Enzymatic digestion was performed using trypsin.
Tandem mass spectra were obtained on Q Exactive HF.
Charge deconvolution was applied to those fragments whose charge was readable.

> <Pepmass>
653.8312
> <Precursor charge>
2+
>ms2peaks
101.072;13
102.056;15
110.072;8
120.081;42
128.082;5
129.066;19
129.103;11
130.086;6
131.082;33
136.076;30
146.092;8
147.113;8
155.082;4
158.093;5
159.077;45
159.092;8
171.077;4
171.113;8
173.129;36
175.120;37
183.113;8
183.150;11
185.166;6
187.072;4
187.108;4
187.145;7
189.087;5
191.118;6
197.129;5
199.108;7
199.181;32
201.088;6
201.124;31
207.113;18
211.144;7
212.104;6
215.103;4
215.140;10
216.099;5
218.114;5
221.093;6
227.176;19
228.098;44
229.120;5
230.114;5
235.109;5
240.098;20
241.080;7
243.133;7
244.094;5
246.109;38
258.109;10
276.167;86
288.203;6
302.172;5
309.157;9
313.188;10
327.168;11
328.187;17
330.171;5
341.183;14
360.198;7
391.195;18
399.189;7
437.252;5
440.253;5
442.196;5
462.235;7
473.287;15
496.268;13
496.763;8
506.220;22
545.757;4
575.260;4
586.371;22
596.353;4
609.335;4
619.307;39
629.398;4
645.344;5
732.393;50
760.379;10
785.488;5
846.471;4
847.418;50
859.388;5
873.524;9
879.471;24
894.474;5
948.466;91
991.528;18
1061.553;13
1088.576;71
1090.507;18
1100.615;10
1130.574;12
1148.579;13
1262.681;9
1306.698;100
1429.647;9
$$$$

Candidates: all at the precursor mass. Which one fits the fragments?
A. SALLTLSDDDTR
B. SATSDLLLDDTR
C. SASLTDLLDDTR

Result: C, SASLTDLLDDTR. b and y ions matched to peaks: 6 for A, 9 for B and 13 for C.

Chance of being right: 0.99
Interpreted peaks: 131.08: a2; 158.09: y1-NH3; 159.08: b2; 175.12: y1; 218.11: a3; 228.10: b3-H2O; 246.11: b3; 276.17: y2; 302.17: internal SLT; 341.18: b4-H2O; 391.20: y3; 506.22: y4; 575.26: b6; 619.31: y5; 732.39: y6; 847.42: y7; 948.47: y8; 1061.55: y9; 1130.57: y10-H2O; 1148.58: y10